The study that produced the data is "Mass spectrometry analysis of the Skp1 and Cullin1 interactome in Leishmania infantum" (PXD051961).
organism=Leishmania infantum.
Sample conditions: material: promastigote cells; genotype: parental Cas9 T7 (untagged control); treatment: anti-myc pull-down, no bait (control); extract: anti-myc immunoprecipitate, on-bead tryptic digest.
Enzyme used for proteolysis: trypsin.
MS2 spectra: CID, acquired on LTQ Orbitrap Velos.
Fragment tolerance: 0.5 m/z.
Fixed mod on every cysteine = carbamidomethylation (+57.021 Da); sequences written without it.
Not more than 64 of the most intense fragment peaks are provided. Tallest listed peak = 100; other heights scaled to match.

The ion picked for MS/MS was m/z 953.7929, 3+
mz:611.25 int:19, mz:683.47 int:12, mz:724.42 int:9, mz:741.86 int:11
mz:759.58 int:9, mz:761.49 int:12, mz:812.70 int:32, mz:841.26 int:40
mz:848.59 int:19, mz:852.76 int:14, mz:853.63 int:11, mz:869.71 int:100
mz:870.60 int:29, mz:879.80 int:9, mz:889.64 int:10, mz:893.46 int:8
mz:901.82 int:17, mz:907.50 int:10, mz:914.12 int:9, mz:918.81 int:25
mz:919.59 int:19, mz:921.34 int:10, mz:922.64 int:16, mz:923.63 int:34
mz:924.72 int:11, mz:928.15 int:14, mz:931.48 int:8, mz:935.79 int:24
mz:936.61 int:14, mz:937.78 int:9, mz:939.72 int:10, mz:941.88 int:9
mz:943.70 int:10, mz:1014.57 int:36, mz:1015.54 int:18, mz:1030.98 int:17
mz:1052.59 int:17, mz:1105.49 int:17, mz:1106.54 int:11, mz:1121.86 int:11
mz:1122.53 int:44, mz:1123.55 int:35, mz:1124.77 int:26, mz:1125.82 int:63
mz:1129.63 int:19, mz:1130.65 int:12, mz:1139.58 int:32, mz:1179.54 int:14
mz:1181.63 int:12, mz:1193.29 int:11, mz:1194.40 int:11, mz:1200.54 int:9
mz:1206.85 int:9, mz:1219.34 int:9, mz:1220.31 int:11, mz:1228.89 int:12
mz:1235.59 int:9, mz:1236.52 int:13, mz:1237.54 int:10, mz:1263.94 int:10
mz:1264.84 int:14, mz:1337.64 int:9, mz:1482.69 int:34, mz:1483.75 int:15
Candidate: VANYYPEDAVGGPPASAADPSAAAAAAASAR
Match probability: 0.90
Not ruled out: none close
Elemental formula: C123H187N35O44
Monoisotopic mass: 2858.3471 Da
Mass error: +3.4 ppm
Bond coverage: 11 of 30
Species: Leishmania infantum
Precursor neutral mass: 2858.357 Da
Order taken from the database: V1-Y4, P6-V10, P13-A17, P20-A22, A28-R31
Assignments:
b5 611.25
y9 759.58
y19^2 812.70
y20^2 841.26
y21^2 869.71
b19^2 923.63
y12 1014.57
b10-NH3 1105.49
b10-NH3+i 1106.54
b10 1122.53
b10+i 1123.55
y13 1129.63
y13+i 1130.65
b11 1179.54
b26^2 1193.29
y14 1200.54
y27^2 1206.85
b27^2 1228.89
b12 1236.52
b12+i 1237.54